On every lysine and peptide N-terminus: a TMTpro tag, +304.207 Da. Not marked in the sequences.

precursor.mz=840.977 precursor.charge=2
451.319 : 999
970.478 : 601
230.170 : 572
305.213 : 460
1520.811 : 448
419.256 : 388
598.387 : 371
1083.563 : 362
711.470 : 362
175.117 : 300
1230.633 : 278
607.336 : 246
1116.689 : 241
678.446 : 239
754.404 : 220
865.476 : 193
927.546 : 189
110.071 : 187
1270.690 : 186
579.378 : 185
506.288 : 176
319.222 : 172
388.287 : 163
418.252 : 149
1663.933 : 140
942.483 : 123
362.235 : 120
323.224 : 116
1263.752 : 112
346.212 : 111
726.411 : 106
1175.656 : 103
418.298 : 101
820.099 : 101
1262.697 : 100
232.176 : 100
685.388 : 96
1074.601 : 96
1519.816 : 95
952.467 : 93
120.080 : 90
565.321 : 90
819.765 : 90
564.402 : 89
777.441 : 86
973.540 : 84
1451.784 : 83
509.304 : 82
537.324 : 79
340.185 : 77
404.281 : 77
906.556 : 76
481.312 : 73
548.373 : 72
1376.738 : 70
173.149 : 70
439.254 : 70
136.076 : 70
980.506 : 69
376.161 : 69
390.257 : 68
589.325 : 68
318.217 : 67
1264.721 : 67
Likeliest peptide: NSTFSELFK
Probability: 99%
Not ruled out: -
Modified residues: only the fixed ones
Formula: C65[13C]14H123N13[15N]4O22
Backbone bonds with an ion: 7 of 8
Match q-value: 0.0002
Neutral mass: 1679.939 Da
Residues whose order the peaks leave open: S5-E6
Annotated peaks:
451.319: y1
970.478: b6
305.213: tag ion
419.256: b1
598.387: y2
1083.563: b7
711.470: y3
1230.633: b8
607.336: b3
754.404: b4
927.546: y5
506.288: b2
942.483: a6
726.411: a4
1175.656: y7
1262.697: y8
952.467: b6-H2O
120.080: imm(F)
589.325: b3-H2O

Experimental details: Organism of origin: Mus musculus. Conditions of this sample: strain: C57BL/6J; genotype: wild type; mixed in run: ages 6, 15, 24 and 30 months. Proteolysis was carried out with trypsin. The mass spectrometer used for acquisition was Orbitrap Fusion Lumos.